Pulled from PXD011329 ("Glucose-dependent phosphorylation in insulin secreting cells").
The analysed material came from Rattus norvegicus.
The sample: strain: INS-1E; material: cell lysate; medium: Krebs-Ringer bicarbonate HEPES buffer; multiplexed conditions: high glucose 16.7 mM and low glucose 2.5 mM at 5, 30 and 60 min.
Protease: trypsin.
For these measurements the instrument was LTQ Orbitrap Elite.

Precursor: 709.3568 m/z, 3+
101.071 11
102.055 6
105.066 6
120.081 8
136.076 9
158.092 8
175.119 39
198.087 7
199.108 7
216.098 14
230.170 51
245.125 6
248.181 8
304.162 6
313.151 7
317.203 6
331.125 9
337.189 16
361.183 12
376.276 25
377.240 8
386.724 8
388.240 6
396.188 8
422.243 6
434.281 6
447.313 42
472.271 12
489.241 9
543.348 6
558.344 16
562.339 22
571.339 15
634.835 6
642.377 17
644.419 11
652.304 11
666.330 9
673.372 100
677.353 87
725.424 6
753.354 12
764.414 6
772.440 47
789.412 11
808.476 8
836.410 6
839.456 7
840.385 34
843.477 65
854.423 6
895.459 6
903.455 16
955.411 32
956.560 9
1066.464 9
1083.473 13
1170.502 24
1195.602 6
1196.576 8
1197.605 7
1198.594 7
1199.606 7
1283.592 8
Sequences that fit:
1) [TMT6plex]-SQIDVALSQDSTYQGER [almost certain, 99%]
PTMs: a TMT 6/10/11-plex tag on the N-terminus
Formula: C86[13C]4H145N24[15N]O34
Calculated monoisotopic mass: 2125.0490 Da
Source protein: Regulator of nonsense transcripts 1 (Upf1, A0A0U1RS25)
Protein positions: 1095-1111
Protein's organism: Rattus norvegicus
Observed mass: 2125.049 Da
Annotation: 175.119 y1, 304.162 y2, 361.183 y3, 489.241 y4, 245.125 y4++, 652.304 y5, 753.354 y6, 840.385 y7, 955.411 y8, 1083.473 y9, 1170.502 y10, 1283.592 y11, 317.203 b1, 558.344 b3, 673.372 b4, 772.440 b5, 843.477 b6, 956.560 b7, 158.092 y1-NH3, 198.087 SQ-H2O internal, 216.098 SQ internal, 331.125 SQD internal, 101.071 Imm-Q, 102.055 Imm-E, 136.076 Imm-Y, 230.170 intact tag